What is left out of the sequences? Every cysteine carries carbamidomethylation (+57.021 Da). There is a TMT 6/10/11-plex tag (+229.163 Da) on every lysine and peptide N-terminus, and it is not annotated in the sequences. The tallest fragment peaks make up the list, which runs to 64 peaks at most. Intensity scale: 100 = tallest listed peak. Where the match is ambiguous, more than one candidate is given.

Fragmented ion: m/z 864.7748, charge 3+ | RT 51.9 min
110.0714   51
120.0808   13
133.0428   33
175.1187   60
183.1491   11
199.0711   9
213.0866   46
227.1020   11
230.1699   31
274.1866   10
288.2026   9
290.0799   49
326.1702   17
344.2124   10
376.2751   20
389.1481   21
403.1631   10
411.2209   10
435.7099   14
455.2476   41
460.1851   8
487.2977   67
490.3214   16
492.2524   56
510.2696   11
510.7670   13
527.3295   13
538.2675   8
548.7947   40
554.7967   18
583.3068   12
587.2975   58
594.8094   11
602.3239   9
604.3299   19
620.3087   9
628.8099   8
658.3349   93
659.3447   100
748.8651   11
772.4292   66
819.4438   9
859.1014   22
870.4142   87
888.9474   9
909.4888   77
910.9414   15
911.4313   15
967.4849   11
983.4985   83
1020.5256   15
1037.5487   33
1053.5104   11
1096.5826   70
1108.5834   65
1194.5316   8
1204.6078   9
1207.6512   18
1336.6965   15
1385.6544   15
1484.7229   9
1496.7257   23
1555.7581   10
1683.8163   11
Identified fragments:
m/z 175.1187: y_1 +R
m/z 274.1866: y_2 +V
m/z 487.2977: y_4 +NV
m/z 602.3239: y_5 +D
m/z 659.3447: y_6 +G
m/z 772.4292: y_7 +L
m/z 909.4888: y_8 +H
m/z 455.2476: y_8++
m/z 1037.5487: y_9 +Q
m/z 1108.5834: y_10 +A
m/z 554.7967: y_10++
m/z 1207.6512: y_11 +V
m/z 604.3299: y_11++
m/z 1336.6965: y_12 +E
m/z 1496.7257: y_13 +C
m/z 748.8651: y_13++
m/z 344.2124: b_1 +N
m/z 587.2975: b_3 +QD
m/z 658.3349: b_4 +A
m/z 870.4142: b_6 +PD
m/z 983.4985: b_7 +L
m/z 1096.5826: b_8 +I
m/z 1385.6544: b_10 +CE
m/z 1484.7229: b_11 +V
m/z 1555.7581: b_12 +A
m/z 1683.8163: b_13 +Q
m/z 910.9414: b_14++ +H
m/z 967.4849: b_15++ +L
m/z 1053.5104: b_17++ +GD
m/z 1020.5256: y_9-NH3
m/z 510.2696: y_9-H2O++
m/z 510.7670: y_9-NH3++
m/z 859.1014: prec-NH3+++
m/z 213.0866: internal-PD
m/z 290.0799: internal-CE
m/z 326.1702: internal-PDL
m/z 389.1481: internal-CEV
m/z 403.1631: internal-ICE
m/z 460.1851: internal-CEVA
m/z 110.0714: imm(H)
m/z 133.0428: imm(C(cam))
m/z 230.1699: intact tag
Interpretation: NQDAPDLICEVAQHLGDNVVR
Assignment confidence: high
Alternatives: -
Elemental formula: C106[13C]4H179N32[15N]O37S; Bonds covered: 17 of 20; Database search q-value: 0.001; From protein: ATP synthase subunit beta (atpD, A0A6P1ZNR4); Species: Oceanidesulfovibrio marinus; Residues whose order the peaks leave open: Q2-D3, P5-D6, N18-V19

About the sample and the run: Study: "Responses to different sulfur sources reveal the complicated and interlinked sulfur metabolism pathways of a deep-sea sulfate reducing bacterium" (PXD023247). Material from Oceanidesulfovibrio marinus was analysed. The sample: run type: fraction series; strain: CS1; material: cells. Enzymatic digestion was performed using trypsin. For these measurements the instrument was Q Exactive Plus and fragmentation was done by HCD.